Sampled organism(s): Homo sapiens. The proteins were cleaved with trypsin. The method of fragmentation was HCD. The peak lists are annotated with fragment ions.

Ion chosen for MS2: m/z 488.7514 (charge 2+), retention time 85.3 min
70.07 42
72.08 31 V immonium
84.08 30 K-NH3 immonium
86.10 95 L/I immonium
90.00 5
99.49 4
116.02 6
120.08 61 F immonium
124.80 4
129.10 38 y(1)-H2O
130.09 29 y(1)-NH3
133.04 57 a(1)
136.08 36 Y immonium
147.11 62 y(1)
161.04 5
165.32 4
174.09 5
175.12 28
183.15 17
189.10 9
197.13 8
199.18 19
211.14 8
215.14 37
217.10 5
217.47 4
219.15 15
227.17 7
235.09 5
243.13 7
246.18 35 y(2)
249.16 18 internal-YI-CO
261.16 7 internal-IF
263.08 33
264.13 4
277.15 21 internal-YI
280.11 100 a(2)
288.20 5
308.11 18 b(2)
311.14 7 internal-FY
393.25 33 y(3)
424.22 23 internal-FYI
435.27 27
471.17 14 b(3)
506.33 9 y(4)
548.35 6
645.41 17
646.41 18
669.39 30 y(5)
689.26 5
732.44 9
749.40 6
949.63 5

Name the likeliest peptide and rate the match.
C[+57.0215]FYIFVK, 98%

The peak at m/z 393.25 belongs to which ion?
The peak at m/z 393.25 is y(3): the last 3 residues (FVK), charge 1+.